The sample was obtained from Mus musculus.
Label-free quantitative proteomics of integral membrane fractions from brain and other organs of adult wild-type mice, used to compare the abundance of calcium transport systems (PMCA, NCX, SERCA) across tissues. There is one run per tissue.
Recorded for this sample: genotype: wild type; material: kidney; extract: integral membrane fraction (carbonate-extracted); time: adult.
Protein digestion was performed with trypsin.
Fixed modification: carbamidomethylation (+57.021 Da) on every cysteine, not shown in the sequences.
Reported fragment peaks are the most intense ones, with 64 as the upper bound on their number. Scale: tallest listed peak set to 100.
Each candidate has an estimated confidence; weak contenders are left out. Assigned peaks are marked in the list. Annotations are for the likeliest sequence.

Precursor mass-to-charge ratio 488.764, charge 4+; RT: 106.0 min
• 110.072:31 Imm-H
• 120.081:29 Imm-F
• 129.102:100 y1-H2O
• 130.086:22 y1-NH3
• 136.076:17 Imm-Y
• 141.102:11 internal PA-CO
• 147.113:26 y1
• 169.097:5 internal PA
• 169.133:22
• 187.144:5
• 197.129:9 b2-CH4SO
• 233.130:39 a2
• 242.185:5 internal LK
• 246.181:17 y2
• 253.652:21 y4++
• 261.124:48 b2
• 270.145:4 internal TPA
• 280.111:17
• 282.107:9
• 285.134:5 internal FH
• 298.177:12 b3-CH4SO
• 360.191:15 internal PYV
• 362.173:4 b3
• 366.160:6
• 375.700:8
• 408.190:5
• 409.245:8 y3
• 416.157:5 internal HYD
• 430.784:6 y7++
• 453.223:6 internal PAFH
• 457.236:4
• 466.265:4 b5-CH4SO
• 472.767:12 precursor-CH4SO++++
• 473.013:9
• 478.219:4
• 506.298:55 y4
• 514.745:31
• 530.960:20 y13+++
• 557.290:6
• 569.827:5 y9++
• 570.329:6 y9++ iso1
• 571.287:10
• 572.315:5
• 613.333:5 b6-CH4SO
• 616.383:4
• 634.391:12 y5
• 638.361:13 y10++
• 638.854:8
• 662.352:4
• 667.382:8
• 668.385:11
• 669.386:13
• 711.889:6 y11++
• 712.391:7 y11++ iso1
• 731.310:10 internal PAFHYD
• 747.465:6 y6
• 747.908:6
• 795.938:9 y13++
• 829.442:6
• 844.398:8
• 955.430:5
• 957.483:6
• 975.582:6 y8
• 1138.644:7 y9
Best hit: M(ox)LTPAFHYDILKPYVK - firm, 99%
Explained intensity: 74%
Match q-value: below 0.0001
Residues the ladder does not order: M1-L2, P4-A5